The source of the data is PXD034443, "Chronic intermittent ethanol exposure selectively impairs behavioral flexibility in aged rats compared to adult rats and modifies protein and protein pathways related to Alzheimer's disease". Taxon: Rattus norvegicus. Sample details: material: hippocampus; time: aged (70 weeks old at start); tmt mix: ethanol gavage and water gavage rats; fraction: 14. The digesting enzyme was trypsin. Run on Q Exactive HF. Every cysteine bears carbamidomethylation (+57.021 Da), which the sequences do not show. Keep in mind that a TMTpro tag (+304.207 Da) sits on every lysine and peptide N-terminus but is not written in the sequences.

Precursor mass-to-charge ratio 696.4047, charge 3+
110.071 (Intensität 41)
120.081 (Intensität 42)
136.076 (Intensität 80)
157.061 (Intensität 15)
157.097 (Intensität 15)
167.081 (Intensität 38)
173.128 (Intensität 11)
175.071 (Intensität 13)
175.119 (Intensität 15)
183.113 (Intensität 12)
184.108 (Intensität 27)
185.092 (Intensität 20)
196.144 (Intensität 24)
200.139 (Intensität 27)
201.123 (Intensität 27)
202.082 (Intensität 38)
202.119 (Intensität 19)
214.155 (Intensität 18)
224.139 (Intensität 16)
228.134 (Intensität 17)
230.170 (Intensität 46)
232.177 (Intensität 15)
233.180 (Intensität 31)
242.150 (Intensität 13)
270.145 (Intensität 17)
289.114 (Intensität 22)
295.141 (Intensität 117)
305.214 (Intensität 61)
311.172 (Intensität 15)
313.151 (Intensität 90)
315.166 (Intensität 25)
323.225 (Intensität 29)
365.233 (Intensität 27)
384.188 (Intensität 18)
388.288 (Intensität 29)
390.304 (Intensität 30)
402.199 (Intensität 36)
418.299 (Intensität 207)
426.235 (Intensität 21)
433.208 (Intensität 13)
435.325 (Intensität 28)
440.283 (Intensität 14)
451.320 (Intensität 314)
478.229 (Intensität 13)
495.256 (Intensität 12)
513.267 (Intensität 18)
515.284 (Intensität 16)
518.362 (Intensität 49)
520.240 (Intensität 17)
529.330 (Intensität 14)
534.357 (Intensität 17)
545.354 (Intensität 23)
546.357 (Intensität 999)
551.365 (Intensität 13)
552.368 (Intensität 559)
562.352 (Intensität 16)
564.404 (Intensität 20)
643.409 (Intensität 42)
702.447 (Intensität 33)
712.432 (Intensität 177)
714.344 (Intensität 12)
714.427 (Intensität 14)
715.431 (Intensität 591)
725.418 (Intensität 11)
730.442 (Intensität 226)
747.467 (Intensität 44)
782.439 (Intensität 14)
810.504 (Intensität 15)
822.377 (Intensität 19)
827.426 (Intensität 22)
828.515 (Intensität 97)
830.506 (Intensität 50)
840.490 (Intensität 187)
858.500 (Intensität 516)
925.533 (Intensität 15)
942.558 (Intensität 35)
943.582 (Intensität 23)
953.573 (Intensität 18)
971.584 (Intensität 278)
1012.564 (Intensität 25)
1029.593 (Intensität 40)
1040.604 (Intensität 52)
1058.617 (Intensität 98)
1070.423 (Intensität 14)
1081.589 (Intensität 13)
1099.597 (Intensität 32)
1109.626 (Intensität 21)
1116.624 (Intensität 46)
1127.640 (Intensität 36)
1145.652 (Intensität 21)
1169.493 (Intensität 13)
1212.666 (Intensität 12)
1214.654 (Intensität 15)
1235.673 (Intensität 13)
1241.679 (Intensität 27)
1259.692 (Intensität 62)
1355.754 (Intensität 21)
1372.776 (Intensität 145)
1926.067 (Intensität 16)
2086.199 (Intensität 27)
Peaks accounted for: 451.32 y1 +K, 552.37 y2 +T, 715.43 y3 +Y, 828.52 y4 +L, 942.56 y5 +N, 1029.59 y6 +S, 1116.62 y7 +S, 418.30 b1 +L, 546.36 b2 +Q, 643.41 b3 +P, 730.44 b4 +S, 858.50 b5 +Q, 971.58 b6 +L, 1058.62 b7 +S, 1145.65 b8 +S, 1259.69 b9 +N, 1372.78 b10 +L, 534.36 y2-H2O, 810.50 y4-H2O, 925.53 y5-NH3, 1012.56 y6-NH3, 1099.60 y7-NH3, 529.33 b2-NH3, 712.43 b4-H2O, 840.49 b5-H2O, 953.57 b6-H2O, 1040.60 b7-H2O, 1127.64 b8-H2O, 1241.68 b9-H2O, 1355.75 b10-NH3, 390.30 a1, 518.36 a2, 702.45 a4, 830.51 a5, 157.06 internal SS-H2O, 157.10 internal PS-CO, 167.08 internal PS-H2O, 173.13 internal LS-CO, 175.07 internal SS, 183.11 internal LS-H2O, 185.09 internal PS, 200.14 internal NL-CO, 201.12 internal LS, 202.08 internal SN, 214.16 internal QL-CO, 228.13 internal NL, 242.15 internal QL, 289.11 internal SSN, 295.14 internal QPS-H2O, 313.15 internal QPS, 315.17 internal SNL, 402.20 internal LSSN, 426.24 internal PSQL, 478.23 internal SNLY, 513.27 internal PSQLS, 136.08 imm(Y), 305.21 intact tag
Peptide: LQPSQLSSNLYTK
How sure: 0.99
PTMs: only the fixed ones
Monoisotopic mass: 2086.1920 Da
Share of listed intensity explained: 87%
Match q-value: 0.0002
Neutral mass: 2086.192 Da
Order not fixed by the main ion series: none